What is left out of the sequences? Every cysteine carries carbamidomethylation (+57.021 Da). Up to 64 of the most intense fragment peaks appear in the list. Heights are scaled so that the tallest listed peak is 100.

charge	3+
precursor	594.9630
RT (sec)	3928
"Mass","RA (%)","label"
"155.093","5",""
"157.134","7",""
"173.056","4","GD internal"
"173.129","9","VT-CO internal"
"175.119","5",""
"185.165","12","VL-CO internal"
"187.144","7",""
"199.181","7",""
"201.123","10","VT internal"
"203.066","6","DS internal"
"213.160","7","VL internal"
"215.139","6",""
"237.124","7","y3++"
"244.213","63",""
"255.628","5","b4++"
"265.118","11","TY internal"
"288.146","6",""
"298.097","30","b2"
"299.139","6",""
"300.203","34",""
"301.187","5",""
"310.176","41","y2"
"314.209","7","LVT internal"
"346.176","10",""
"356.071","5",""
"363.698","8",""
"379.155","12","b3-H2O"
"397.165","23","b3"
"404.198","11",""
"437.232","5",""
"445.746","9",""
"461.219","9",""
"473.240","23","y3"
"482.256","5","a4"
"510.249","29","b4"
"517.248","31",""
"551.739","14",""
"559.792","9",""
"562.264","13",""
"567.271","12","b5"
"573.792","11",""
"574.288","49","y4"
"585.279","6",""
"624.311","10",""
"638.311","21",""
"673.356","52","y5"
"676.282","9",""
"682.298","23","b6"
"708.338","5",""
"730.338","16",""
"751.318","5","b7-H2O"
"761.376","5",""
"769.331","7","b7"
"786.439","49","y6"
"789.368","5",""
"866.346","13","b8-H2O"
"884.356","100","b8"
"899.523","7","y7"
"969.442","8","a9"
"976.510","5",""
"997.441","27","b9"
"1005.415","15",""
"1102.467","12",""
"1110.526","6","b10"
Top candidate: HCVLGDSDILVTYYK
Probability correct: 0.99
Alternatives: none in contention
Modifications: only the fixed ones
Formula: C80H123N19O25S
Calculated mass: 1781.8658 Da
Error: +0.8 ppm
Explained intensity: 60%
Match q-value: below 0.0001
Protein's organism: Entamoeba histolytica
Residues the ladder does not order: H1-C2, Y14-K15

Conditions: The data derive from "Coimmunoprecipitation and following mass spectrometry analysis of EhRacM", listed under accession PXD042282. Sample: Entamoeba histolytica HM-1:IMSS. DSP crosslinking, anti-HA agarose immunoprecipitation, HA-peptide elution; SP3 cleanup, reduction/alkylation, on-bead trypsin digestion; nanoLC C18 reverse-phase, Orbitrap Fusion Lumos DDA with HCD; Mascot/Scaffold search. Sample details: strain: HM-1:IMSS; material: trophozoites; genotype: empty vector (pEhEx-HA mock); treatment: DSP crosslinking; medium: BIS medium; extract: anti-HA co-immunoprecipitation eluate. The protease here was trypsin. The mass spectrometer was Orbitrap Fusion Lumos.